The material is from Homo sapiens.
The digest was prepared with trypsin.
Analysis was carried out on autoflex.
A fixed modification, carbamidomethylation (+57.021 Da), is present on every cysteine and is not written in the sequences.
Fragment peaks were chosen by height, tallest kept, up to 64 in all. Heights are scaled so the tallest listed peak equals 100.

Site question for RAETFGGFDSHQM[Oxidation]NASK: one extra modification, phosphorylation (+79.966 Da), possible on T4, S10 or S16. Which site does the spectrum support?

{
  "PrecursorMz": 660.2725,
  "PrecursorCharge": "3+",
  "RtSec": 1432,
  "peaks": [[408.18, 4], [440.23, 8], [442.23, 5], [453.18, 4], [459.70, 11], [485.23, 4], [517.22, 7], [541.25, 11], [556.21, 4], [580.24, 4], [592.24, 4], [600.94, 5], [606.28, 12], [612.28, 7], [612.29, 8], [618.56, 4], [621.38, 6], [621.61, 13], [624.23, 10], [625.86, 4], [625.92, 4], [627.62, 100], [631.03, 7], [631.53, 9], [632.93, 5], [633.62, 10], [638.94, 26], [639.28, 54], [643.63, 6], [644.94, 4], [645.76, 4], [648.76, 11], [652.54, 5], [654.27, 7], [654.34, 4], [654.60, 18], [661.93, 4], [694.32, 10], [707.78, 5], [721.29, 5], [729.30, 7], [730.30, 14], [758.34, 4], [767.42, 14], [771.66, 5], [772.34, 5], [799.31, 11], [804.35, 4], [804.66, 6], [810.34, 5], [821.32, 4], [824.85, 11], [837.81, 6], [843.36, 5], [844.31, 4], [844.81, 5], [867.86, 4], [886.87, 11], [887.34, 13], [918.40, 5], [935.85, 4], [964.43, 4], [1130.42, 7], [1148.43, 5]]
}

On the basis of y8 2+ at 459.70, y9 2+ at 517.22 and b7 at 799.31, the site that fits is T4, not S10. The modification must be on T4, not on S16, to fit y8 2+ at 459.70, y6 at 694.32 and b7 at 799.31. Site assignment: T4 (RAET[Phospho]FGGFDSHQM[Oxidation]NASK).

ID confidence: almost certain, 99%
Assigned peaks: b4-H3PO4 440.23, y8 2+ 459.70, y9 2+ 517.22, parent-H3PO4 3+ 627.62, parent-CH4SO 3+ 638.94, parent-CH4SO 3+ M+1 639.28, parent-H2O 3+ 654.27, parent-NH3 3+ 654.60, y6 694.32, b7 799.31, b14 2+ 837.81, b16-H3PO4 2+ 867.86, y8 918.40, b10-H2O 1130.42, b10 1148.43